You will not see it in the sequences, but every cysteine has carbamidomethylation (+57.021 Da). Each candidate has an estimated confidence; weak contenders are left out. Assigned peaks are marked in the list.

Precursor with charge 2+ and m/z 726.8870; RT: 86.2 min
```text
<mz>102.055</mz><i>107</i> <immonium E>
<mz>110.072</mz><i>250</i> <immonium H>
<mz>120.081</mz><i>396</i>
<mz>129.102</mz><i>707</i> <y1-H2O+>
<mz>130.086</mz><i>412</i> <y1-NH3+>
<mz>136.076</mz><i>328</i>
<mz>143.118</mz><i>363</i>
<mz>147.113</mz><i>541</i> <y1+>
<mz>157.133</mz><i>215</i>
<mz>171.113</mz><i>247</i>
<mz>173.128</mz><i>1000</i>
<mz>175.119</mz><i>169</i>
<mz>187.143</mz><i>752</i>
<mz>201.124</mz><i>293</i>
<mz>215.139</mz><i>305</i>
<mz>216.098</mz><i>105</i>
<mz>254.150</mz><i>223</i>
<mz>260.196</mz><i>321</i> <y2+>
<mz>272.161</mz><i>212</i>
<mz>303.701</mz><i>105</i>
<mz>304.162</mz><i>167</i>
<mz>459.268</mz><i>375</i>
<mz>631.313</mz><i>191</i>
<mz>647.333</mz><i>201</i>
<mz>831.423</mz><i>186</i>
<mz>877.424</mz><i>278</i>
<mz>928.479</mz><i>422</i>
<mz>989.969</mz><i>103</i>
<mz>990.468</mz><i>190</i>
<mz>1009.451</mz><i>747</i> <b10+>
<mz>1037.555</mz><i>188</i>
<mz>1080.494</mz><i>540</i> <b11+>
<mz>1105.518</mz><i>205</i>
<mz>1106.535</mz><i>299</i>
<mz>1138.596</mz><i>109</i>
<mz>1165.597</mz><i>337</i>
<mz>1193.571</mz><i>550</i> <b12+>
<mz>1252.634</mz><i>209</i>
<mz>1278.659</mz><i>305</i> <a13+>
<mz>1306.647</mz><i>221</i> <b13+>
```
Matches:
1. SDVAAHEAEVAIIK (0.90)
Modified residues: none; Elemental formula: C63H105N17O22; Monoisotopic mass: 1451.7620 Da; Precursor mass error: -1.8 ppm; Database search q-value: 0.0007; Protein match: PA (pa, A8R5E9); Position in protein: 155-168; Neutral mass: 1451.759 Da

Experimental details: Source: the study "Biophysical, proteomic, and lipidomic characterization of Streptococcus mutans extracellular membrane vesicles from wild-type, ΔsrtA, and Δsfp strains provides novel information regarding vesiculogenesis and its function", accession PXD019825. Organism(s): Streptococcus mutans serotype C. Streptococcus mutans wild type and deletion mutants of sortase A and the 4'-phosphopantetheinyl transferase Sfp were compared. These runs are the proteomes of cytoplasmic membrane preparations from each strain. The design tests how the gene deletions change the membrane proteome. Conditions of this sample: material: cytoplasmic membrane; medium: Terleckyj defined medium; genotype: srtA deletion. Proteins were cut into peptides with trypsin. The peptides were measured on Q Exactive HF.